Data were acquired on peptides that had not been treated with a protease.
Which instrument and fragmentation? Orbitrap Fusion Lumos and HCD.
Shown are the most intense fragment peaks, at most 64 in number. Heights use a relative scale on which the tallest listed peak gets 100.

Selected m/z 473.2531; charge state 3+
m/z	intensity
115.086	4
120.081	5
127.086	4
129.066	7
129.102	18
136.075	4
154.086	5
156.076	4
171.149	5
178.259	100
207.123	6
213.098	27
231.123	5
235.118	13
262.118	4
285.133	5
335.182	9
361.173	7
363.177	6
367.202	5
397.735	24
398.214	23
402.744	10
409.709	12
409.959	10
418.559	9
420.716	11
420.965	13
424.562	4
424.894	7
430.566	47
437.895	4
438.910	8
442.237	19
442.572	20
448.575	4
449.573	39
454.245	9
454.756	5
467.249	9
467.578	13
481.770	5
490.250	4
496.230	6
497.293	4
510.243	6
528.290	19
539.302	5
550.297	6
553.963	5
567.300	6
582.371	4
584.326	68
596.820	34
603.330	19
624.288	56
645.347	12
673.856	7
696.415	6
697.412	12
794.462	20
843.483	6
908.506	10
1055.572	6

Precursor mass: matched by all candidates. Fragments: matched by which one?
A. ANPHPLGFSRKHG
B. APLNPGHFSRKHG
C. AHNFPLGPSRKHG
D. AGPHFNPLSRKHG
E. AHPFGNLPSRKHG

Choose D, AGPHFNPLSRKHG.

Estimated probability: 99%
Assigned peaks: immonium F at 120.081, b2+ at 129.066, internal-PH-CO at 207.123, y2+ at 213.098, internal-PH at 235.118, internal-FN at 262.118, internal-HF at 285.133, a4+ at 335.182, b7++ at 361.173, b4+ at 363.177, y7++ at 397.735, y10+++ at 398.214, y11+++ at 430.566, y12+++ at 449.573, y8++ at 454.756, precursor-H2O+++ at 467.249, precursor-NH3+++ at 467.578, internal-PHFN at 496.230, y4+ at 497.293, b5+ at 510.243, y9++ at 528.290, y5-NH3+ at 567.300, internal-PLSRK at 582.371, y5+ at 584.326, y10++ at 596.820, b11++ at 603.330, b6+ at 624.288, y11++ at 645.347, y12++ at 673.856, y6+ at 697.412, y7+ at 794.462, y8+ at 908.506, y9+ at 1055.572